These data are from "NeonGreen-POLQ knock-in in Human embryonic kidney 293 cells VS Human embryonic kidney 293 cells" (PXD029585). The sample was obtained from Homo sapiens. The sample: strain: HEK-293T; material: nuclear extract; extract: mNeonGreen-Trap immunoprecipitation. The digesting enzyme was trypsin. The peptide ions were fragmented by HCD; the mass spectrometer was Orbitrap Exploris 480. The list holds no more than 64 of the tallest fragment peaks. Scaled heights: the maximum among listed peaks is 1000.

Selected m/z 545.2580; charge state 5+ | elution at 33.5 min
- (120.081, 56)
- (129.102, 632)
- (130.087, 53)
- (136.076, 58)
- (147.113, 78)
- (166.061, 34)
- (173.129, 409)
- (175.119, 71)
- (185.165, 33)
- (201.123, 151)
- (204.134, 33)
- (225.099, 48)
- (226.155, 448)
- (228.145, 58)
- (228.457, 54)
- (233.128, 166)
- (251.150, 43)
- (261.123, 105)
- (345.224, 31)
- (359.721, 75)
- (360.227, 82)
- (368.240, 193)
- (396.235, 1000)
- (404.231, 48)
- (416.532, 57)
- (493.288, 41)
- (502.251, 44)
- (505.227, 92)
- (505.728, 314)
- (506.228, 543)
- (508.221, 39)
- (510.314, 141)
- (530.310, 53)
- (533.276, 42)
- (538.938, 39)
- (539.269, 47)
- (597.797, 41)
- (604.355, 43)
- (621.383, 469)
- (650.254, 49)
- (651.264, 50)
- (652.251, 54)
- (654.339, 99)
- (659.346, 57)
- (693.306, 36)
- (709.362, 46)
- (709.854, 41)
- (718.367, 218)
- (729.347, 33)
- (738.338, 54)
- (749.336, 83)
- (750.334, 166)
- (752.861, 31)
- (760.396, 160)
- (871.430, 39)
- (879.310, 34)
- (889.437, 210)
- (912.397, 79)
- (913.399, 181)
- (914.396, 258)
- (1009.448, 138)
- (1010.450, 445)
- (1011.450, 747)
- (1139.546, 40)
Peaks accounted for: y1 +K at 147.11 | y10++ at 502.25 | y12+++ +PM[Oxidation] at 416.53 | b2 +HS at 225.10 | b7 at 889.44 | b12++ at 738.34 | y1-H2O at 129.10 | y1-NH3 at 130.09 | b12-H2O++ at 729.35 | immonium F at 120.08 | immonium Y at 136.08
Plausible peptides: {"HSYFEKPKVDDEPM[Oxidation]DVDKGPGSTK": "60%", "something else": "40%"}
Measured neutral mass: 2721.254 Da